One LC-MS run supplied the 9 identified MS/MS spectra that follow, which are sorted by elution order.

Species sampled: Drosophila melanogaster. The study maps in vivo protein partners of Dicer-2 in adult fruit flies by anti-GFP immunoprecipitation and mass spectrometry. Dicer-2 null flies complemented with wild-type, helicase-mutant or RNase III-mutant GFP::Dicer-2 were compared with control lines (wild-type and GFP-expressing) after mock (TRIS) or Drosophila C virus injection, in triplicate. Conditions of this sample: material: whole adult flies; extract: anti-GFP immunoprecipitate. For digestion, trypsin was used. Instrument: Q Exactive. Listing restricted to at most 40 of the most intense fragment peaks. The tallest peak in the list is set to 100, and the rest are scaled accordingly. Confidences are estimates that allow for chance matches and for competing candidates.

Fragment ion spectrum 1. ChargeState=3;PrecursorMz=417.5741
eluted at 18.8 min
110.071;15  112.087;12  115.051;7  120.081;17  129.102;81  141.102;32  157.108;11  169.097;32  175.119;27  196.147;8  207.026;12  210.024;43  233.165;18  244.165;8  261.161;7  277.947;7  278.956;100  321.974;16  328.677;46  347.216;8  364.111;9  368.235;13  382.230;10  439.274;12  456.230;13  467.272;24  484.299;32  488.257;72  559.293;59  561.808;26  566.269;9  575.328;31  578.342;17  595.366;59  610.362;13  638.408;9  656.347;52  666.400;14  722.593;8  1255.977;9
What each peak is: 112.09 is immonium R-NH3, 157.11 is y1-H2O, 175.12 is y1, 328.68 is y7²⁺, 382.23 is b8²⁺, 439.27 is a5, 467.27 is b5, 488.26 is y5, 559.29 is y6, 578.34 is b6-NH3, 595.37 is b6, 656.35 is y7
ID: RPVGGKPAAGGQR, probable, 90%
Elemental formula: C52H91N21O15
Species: Drosophila melanogaster
Observed mass: 1249.700 Da

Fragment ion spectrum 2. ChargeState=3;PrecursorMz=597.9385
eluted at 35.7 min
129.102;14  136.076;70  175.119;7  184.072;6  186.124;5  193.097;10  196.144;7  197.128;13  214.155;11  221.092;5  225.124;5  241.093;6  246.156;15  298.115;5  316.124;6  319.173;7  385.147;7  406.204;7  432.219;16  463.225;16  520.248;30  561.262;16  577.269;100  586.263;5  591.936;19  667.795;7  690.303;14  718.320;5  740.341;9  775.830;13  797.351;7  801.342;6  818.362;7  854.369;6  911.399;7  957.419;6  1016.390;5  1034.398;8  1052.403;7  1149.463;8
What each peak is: 175.12 is y1, 214.16 is a2, 225.12 is b2-NH3, 246.16 is y2, 432.22 is y4, 561.26 is y5, 591.94 is parent-H2O³⁺, 667.80 is y12²⁺, 690.30 is y6, 718.32 is y13²⁺, 775.83 is y14²⁺, 801.34 is y7-NH3, 818.36 is y7, 957.42 is b9-NH3, 1149.46 is y10
ID: QLDTGKSEDQEEGEAR, secure, 99%
Elemental formula: C70H114N22O33
Species: Drosophila melanogaster
Observed mass: 1790.794 Da
Probably mixed in: GGSGGSYGGGGSGGGYGGGSGSR/3 at m/z 597.91, with 316.12 is b5, 319.17 is y3, 406.20 is y4, 463.23 is y5, 520.25 is y6, 577.27 is y7, 797.35 is y9, 854.37 is y10, 911.40 is y11, 1052.40 is b15

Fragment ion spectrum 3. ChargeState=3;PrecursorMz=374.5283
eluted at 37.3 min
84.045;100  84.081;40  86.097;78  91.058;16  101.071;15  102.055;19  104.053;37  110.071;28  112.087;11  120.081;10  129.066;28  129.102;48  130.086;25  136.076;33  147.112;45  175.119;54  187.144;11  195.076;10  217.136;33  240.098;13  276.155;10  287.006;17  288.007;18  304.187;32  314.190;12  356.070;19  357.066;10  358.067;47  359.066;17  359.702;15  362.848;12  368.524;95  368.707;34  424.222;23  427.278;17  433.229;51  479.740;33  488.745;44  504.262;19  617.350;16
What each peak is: 84.05 is immonium E-H2O, 86.10 is immonium L/I, 101.07 is a1, 102.06 is immonium E, 112.09 is immonium R-NH3, 136.08 is immonium Y, 175.12 is y1, 240.10 is b2-NH3, 304.19 is y4²⁺, 314.19 is y2-NH3, 359.70 is y5-H2O²⁺, 368.52 is parent-H2O³⁺, 368.71 is y5²⁺, 424.22 is y6-H2O²⁺, 427.28 is y3-NH3, 433.23 is y6²⁺, 488.75 is y7-NH3²⁺
ID: QQEEYLRR, secure, 99%
Elemental formula: C47H76N16O16
Observed mass: 1120.563 Da

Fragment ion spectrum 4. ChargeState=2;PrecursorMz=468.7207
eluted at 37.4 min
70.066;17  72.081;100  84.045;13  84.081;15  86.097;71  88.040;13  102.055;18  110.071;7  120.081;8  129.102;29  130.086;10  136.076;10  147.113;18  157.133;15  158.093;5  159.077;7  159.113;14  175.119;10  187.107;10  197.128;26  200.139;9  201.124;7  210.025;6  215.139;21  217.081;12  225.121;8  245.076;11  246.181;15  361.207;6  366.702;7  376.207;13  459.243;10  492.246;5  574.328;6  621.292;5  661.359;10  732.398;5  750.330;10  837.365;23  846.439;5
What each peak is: 72.08 is immonium V, 84.05 is immonium E-H2O, 84.08 is immonium K-NH3, 88.04 is immonium D, 102.06 is immonium E, 129.10 is y1-H2O, 130.09 is y1-NH3, 147.11 is y1, 159.11 is a2, 187.11 is b2, 246.18 is y2, 361.21 is y3, 492.25 is y4, 621.29 is y5, 750.33 is y6, 837.37 is y7
ID: VSEEMDVK, secure, 99%
Elemental formula: C38H65N9O16S
Species: Drosophila melanogaster
Observed mass: 935.427 Da

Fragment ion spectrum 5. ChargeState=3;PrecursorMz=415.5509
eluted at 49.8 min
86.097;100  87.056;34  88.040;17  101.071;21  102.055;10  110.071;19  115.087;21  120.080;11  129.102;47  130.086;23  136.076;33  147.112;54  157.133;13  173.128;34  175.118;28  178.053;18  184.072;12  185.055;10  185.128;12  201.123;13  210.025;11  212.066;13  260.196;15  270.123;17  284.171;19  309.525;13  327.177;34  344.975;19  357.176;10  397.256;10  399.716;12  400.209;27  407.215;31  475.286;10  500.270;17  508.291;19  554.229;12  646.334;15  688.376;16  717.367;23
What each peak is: 86.10 is immonium L/I, 87.06 is a1, 101.07 is immonium Q, 110.07 is immonium H, 129.10 is y1-H2O, 130.09 is y1-NH3, 136.08 is immonium Y, 147.11 is y1, 173.13 is int. SL-CO, 201.12 is int. SL, 212.07 is b2-NH3, 284.17 is y2, 397.26 is y3, 400.21 is y6-NH3²⁺, 500.27 is y8-NH3²⁺, 508.29 is y4-NH3, 688.38 is y5
ID: NNSLQYQLHK, probable, 90%
Elemental formula: C54H85N17O17
Species: Drosophila melanogaster
Observed mass: 1243.631 Da

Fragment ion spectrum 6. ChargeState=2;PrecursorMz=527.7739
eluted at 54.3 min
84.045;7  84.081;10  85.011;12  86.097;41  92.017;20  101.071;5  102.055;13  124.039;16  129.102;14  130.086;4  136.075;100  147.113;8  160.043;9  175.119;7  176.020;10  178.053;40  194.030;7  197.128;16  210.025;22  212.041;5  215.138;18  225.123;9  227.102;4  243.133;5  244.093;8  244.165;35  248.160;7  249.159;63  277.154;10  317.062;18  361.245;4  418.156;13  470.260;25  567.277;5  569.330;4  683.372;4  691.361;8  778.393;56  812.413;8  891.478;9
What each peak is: 84.05 is immonium Q-NH3, 84.08 is immonium K-NH3, 86.10 is immonium L/I, 101.07 is immonium Q, 129.10 is y1-H2O, 130.09 is y1-NH3, 136.08 is immonium Y, 147.11 is y1, 197.13 is int. IT-H2O, 215.14 is int. IT, 244.09 is int. QD, 248.16 is y2, 249.16 is a2, 277.15 is b2, 361.25 is y3, 418.16 is int. SSQD, 691.36 is y6, 778.39 is y7, 891.48 is y8
ID: YLSSQDITK, secure, 99%
Elemental formula: C46H75N11O17
Species: Drosophila melanogaster
Observed mass: 1053.533 Da

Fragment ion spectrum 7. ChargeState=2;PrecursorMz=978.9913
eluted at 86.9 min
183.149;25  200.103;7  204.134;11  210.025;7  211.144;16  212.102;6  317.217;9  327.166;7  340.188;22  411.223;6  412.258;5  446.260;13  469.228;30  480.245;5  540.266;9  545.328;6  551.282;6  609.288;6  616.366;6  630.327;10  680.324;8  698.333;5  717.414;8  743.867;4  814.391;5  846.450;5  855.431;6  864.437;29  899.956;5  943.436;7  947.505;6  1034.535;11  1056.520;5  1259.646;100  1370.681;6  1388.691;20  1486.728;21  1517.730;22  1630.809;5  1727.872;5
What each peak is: 183.15 is int. PI-CO, 204.13 is y2, 211.14 is int. PI, 212.10 is b3-H2O, 317.22 is y3, 327.17 is b4, 340.19 is int. PIE, 411.22 is int. APIE, 446.26 is y4, 469.23 is int. PIEE, 545.33 is y5, 551.28 is b6-H2O, 616.37 is y6, 630.33 is y12²⁺, 680.32 is b7-H2O, 698.33 is b7, 717.41 is y7, 846.45 is y8, 855.43 is y16-H2O²⁺, 864.44 is y16²⁺, 899.96 is y17²⁺, 947.51 is y9, 1034.54 is y10, 1259.65 is y12, 1370.68 is y13-H2O, 1388.69 is y13, 1517.73 is y14, 1630.81 is y15, 1727.87 is y16
ID: ASAPIEEPQSTETAVELGK, secure, 99%
Elemental formula: C83H137N21O33
Observed mass: 1955.968 Da

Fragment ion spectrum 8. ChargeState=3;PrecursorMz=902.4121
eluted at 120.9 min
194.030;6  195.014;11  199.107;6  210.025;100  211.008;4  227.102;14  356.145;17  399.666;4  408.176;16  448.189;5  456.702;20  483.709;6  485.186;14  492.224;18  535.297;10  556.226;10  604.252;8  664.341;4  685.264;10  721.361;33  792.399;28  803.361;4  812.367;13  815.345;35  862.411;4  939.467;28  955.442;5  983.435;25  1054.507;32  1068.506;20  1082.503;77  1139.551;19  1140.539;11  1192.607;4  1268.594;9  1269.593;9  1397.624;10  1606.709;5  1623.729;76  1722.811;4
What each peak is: 199.11 is int. PE-CO, 227.10 is int. PE, 356.15 is int. PEE, 399.67 is b7-NH3²⁺, 408.18 is b7²⁺, 448.19 is b8-NH3²⁺, 456.70 is b8²⁺, 483.71 is b9-NH3²⁺, 485.19 is int. PEEE, 492.22 is b9²⁺, 535.30 is y4, 556.23 is int. PEEEA, 604.25 is b5, 664.34 is y5, 685.26 is int. PEEEAE, 721.36 is y6, 792.40 is y7, 803.36 is y14-H2O²⁺, 812.37 is y14²⁺, 815.35 is b7, 939.47 is y8, 955.44 is a9, 983.44 is b9, 1054.51 is a10, 1068.51 is y9, 1082.50 is b10, 1139.55 is y10, 1268.59 is y11, 1269.59 is y11 13C, 1397.62 is y12, 1606.71 is y14-NH3, 1623.73 is y14, 1722.81 is y15
ID: SMRDNPNPAVPEEEAEFAGENFVR, secure, 99%
Elemental formula: C115H173N33O41S
Species: Drosophila melanogaster
Observed mass: 2704.214 Da

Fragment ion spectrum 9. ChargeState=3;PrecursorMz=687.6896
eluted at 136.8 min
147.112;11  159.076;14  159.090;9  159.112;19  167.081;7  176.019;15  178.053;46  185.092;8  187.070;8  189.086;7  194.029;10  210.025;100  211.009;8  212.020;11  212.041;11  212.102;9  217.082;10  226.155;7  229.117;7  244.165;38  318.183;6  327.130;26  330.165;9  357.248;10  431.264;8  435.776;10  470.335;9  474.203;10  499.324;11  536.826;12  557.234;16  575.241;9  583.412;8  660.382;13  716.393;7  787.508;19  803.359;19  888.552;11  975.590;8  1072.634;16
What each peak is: 147.11 is y1, 159.08 is a2, 187.07 is b2, 226.16 is y2-H2O, 244.17 is y2, 318.18 is int. GFI, 327.13 is int. PND, 330.17 is int. TID, 357.25 is y3, 431.26 is int. GFIL, 435.78 is y8-H2O²⁺, 470.34 is y4, 536.83 is y10²⁺, 575.24 is int. PNDFT, 583.41 is y5, 787.51 is y7, 888.55 is y8, 975.59 is y9, 1072.63 is y10
ID: DAPNDFTIDPSTGFILLPK, secure, 99%
Elemental formula: C95H145N21O30
Species: Drosophila melanogaster
Observed mass: 2060.047 Da